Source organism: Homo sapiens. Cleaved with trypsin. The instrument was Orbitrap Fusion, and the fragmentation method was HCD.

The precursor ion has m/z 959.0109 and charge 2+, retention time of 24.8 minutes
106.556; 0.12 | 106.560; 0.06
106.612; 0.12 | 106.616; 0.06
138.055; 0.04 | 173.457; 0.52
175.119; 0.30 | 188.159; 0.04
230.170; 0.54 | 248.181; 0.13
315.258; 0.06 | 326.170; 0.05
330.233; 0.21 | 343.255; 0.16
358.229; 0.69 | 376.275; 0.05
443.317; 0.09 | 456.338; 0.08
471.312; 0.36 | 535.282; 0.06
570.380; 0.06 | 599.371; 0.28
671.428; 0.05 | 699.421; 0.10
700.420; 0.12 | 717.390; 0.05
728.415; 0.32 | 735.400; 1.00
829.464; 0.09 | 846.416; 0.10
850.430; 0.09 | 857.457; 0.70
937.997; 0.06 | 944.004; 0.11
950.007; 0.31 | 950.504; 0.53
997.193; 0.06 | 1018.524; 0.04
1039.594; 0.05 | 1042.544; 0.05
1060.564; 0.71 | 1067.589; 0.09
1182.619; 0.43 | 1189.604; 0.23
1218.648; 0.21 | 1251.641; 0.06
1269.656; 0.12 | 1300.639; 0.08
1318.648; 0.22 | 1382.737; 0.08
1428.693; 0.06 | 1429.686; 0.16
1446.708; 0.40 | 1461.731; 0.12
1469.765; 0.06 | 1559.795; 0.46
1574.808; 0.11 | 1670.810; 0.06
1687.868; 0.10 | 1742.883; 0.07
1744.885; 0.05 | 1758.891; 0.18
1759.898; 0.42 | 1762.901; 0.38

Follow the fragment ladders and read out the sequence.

The neutral mass calculated from the precursor m/z 959.0109 and charge 2+ is 1916.007 Da.

Beginning at water plus a proton (19.018), read the y ions from the C-terminus:
y1 175.119: +156.101 = R
y(n) 535.282: +360.163 = a gap of unknown composition
y(n) 735.400: +200.118 = tentatively L/I + S, or T + V, order unknown
y(n) 850.430: +115.030 = D
y(n) 1060.564: +210.134 = tentatively L/I + P, order unknown
y(n) 1189.604: +129.040 = E
y(n) 1318.648: +129.044 = E
y(n) 1446.708: +128.060 = Q
y(n) 1559.795: +113.087 = L/I
Remainder from the last y ion to MH+: 357.22 = Q with the terminal +229.16

The b series is read from the N-terminus and starts from a proton (1.007):
b1 358.229: +357.222 = Q with the terminal +229.16
b2 471.312: +113.083 = L/I
b3 599.371: +128.059 = Q
b4 728.415: +129.044 = E
b5 857.457: +129.042 = E
b7 1067.589: +210.132 = tentatively L/I + P, order unknown
b8 1182.619: +115.030 = D
b9 1269.656: +87.037 = S
b10 1382.737: +113.081 = L/I
b11 1469.765: +87.028 = S

From b 1469.765, y 175.119 and the neutral mass: 273.14 = a gap of unknown composition

These steps get as far as [TMT6plex]-QLQEE[210.132]DSLS[273.14]R, leaving the gaps open. Any L could be I.

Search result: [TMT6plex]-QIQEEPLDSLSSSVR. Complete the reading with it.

Gap 210.132 -> PL (210.137)
Gap 273.14 -> SSV (273.132)
Whole peptide: calculated 1916.005 Da, measured 1916.007.

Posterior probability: 0.99
Interpreted peaks: 175.12 (y_1), 230.17 (whole tag), 326.17 (internal PLD), 330.23 (a_1), 358.23 (b_1), 443.32 (a_2), 471.31 (b_2), 535.28 (y_5), 599.37 (b_3), 700.42 (a_4), 717.39 (y_7-H2O), 728.42 (b_4), 735.40 (y_7), 829.46 (a_5), 850.43 (y_8), 857.46 (b_5), 950.01 (precursor-H2O²⁺), 950.50 (precursor-NH3²⁺), 1039.59 (a_7), 1042.54 (y_10-H2O), 1060.56 (y_10), 1067.59 (b_7), 1182.62 (b_8), 1189.60 (y_11), 1251.64 (b_9-H2O), 1269.66 (b_9), 1300.64 (y_12-H2O), 1318.65 (y_12), 1382.74 (b_10), 1428.69 (y_13-H2O), 1429.69 (y_13-NH3), 1446.71 (y_13), 1469.77 (b_11), 1559.80 (y_14)